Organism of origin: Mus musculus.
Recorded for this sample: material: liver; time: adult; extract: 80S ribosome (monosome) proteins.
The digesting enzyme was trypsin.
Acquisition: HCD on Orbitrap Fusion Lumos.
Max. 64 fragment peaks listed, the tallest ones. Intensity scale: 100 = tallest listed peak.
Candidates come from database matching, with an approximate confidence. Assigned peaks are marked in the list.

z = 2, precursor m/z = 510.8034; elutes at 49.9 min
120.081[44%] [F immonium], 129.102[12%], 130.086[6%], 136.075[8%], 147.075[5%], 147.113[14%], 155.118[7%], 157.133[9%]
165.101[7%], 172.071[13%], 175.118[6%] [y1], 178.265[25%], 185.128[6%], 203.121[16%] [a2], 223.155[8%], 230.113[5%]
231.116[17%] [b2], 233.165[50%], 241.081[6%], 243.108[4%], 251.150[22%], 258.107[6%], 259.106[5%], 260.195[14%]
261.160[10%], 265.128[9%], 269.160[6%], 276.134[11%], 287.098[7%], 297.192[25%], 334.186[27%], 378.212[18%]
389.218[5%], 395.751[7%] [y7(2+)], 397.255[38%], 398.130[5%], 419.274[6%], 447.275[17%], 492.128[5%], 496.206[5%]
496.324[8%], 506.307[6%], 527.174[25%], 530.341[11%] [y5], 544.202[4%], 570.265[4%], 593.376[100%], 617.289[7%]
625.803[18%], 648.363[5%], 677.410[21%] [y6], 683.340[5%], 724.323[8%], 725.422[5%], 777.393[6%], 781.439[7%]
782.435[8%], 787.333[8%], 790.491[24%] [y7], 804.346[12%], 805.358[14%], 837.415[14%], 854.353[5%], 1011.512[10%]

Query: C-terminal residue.
Arginine, written R.

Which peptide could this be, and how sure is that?
VMLFGLGKR (probable, 95%)
Probable co-eluting peptide: LFQEDNGMPVHLK [z=3] - y1 147.113, y2 260.195, b2 261.160, b3 389.218, y3 397.255, y4 496.324, y5 593.376, y7 781.439